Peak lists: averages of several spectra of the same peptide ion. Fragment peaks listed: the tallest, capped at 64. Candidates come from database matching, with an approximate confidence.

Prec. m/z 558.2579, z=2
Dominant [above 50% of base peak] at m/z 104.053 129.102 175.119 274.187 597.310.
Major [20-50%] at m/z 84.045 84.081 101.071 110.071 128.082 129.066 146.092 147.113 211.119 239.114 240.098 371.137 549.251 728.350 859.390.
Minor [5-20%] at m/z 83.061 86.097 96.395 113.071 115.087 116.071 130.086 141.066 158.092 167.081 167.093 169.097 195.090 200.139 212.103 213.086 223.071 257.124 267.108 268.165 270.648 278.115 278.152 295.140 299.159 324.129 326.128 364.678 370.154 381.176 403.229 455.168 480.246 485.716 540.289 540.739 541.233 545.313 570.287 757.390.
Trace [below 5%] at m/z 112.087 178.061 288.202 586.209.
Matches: {"QQMMGHEVR": "99%"}
Monoisotopic mass: 1114.5012 Da; Cleavages seen: 7 of 8; Order not fixed by the main ion series: none
Ion assignments: imm E-18 at 84.045 | a1 at 101.071 | imm M at 104.053 | imm H at 110.071 | imm R-17 at 112.087 | y1-17 at 158.092 | internal-GH-28 at 167.093 | y1 at 175.119 | internal-GH at 195.090 | b2-18 at 239.114 | b2-17 at 240.098 | b2 at 257.124 | internal-HE at 267.108 | y4^2+ at 270.648 | y2 at 274.187 | y5^2+ at 299.159 | internal-GHE at 324.129 | internal-MGH at 326.128 | y6^2+ at 364.678 | b3-18 at 370.154 | b3-17 at 371.137 | y3 at 403.229 | internal-MGHE at 455.168 | y8-17^2+ at 485.716 | y4 at 540.289 | precursor-18^2+ at 549.251 | y5 at 597.310 | y6 at 728.350 | y7 at 859.390

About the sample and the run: The sample was prepared from Escherichia coli. Fragmented using HCD.